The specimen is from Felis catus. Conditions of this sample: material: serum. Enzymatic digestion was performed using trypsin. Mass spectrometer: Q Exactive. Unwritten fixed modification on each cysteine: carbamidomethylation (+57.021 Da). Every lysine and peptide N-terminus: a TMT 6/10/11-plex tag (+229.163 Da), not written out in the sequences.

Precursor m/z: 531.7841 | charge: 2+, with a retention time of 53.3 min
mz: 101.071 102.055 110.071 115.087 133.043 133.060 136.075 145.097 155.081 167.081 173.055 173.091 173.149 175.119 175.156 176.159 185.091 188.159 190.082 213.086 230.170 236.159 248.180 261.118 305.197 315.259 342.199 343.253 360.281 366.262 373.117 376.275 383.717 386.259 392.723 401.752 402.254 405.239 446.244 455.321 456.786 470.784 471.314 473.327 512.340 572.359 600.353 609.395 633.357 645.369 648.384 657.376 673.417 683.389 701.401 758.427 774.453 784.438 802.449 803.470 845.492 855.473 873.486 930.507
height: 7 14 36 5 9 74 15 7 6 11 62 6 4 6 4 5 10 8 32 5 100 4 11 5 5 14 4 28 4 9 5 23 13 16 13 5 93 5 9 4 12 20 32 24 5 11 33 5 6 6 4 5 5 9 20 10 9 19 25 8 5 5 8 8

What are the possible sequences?
IQETTAGN (99%)

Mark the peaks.
| m/z | ion |
|---|---|
| 133.060 | y1 |
| 190.082 | y2 |
| 261.118 | y3 |
| 343.253 | b1 |
| 471.314 | b2 |
| 600.353 | b3 |
| 701.401 | b4 |
| 802.449 | b5 |
| 873.486 | b6 |
| 930.507 | b7 |
| 173.055 | y2-NH3 |
| 683.389 | b4-H2O |
| 784.438 | b5-H2O |
| 855.473 | b6-H2O |
| 315.259 | a1 |
| 572.359 | a3 |
| 774.453 | a5 |
| 845.492 | a6 |
| 101.071 | immonium Q |
| 102.055 | immonium E |
| 230.170 | intact tag |